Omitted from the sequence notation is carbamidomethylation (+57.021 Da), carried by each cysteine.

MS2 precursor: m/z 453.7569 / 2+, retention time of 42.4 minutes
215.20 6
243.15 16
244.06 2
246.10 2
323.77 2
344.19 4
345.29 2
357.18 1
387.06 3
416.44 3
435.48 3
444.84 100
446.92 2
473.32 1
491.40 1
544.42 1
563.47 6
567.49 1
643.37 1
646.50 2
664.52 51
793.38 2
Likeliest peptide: IETFAVAR (confident)
Modifications: none; Formula: C41H67N11O12; Monoisotopic mass: 905.4971 Da; Matched intensity: 93%; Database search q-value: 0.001; Observed mass: 905.499 Da; Specificity: one end was not made by the enzyme; Stretches of unproven order: A5-V6, A7-R8
Ions assigned: a2 (215.20); b2 (243.15); y2 (246.10); y6-H2O++ (323.77); b3 (344.19); y4 (416.44); precursor-H2O++ (444.84); b4-H2O (473.32); b4 (491.40); b5-H2O (544.42); y5 (563.47); b6-H2O (643.37); y6-H2O (646.50); y6 (664.52); y7 (793.38)

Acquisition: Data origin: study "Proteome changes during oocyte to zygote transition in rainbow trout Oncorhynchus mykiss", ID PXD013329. The sample was prepared from Oncorhynchus mykiss. Sample conditions: material: egg; extract: 1% SDS lysate, in-gel trypsin digest. For digestion, trypsin was used. The mass spectrometer used was LTQ Orbitrap Elite, with CID as the fragmentation method. Fragment masses are of low resolution, good to about 0.5 m/z.